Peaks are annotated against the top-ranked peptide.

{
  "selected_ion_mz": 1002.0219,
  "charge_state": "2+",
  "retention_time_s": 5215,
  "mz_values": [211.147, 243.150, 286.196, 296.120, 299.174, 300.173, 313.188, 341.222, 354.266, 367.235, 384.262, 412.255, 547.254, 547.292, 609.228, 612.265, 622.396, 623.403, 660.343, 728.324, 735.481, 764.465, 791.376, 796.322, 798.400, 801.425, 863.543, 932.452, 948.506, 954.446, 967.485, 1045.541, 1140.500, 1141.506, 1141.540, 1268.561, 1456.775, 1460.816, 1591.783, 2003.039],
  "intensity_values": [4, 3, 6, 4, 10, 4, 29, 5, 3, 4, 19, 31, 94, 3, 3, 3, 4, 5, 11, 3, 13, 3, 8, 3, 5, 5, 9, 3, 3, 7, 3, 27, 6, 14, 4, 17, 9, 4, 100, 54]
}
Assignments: y4 547.25, y5 660.34, y6 791.38, y7 954.45, y9 1140.50, y10 1268.56, y13 1591.78, b4 313.19, b5 412.26, b7 622.40, b8 735.48, b9 863.54, b14 1456.78, a5 384.26, p 2003.04
Top hit: AIGAVPLIQGEYMIPC[Propionamide]EK (almost certain)
Chemical formula: C90H147N21O26S2 | Monoisotopic mass: 2002.0268 Da | Precursor error: +1.2 ppm | Bond coverage: 9 of 17 | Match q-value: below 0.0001 | Source protein: Cathepsin D (CTSD, P07339) | Protein's organism: Homo sapiens | Order not shown by the fragments: A1-A4, P6-L7, G10-E11, P15-K18

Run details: Taxonomy: Homo sapiens. The sample: material: cerebral cortex; clinical group: Alzheimer disease; extract: sarkosyl-insoluble fraction. Digestion enzyme: trypsin. Instrument | timsTOF Pro.